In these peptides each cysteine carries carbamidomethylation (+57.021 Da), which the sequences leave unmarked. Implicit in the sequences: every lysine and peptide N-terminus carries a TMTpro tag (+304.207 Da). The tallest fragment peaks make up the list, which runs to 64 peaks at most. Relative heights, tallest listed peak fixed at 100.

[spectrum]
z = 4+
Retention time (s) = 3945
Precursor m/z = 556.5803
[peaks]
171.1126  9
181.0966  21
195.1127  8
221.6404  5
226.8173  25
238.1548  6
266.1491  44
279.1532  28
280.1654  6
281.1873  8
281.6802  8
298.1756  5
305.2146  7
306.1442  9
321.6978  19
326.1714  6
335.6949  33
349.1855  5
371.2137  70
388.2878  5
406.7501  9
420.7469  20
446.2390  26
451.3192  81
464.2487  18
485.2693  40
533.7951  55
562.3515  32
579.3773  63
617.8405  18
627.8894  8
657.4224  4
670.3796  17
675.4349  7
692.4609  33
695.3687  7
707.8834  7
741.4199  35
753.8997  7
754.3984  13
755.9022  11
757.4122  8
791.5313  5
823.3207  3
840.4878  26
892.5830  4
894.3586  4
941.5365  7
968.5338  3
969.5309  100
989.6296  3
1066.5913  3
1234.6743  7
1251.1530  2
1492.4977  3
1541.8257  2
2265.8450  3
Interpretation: HDLAVEPPAPTVLQK
Assignment confidence: 99%
Formula: C89[13C]14H169N21[15N]4O28; Theoretical neutral mass: 2222.2920 Da; Error: +0.0 ppm; Intensity explained: 81%
Peak labels:
mz,ion
451.3192,y1
579.3773,y2
692.4609,y3
791.5313,y4
892.5830,y5
989.6296,y6
627.8894,y9^2
221.6404,b1^2
279.1532,b2^2
670.3796,b3
335.6949,b3^2
741.4199,b4
371.2137,b4^2
840.4878,b5
420.7469,b5^2
969.5309,b6
485.2693,b6^2
1066.5913,b7
533.7951,b7^2
1234.6743,b9
617.8405,b9^2
562.3515,y2-17
281.6802,y2-17^2
675.4349,y3-17
707.8834,b11-18^2
757.4122,b12-18^2
941.5365,a6
171.1126,internal-AV
195.1127,internal-PP
266.1491,internal-PPA
280.1654,internal-PTV-18
298.1756,internal-PTV
326.1714,internal-VEP
464.2487,internal-PPAPT
305.2146,tag ion

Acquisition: Protein cleavage by trypsin. Mass spectrometer: Orbitrap Fusion Lumos.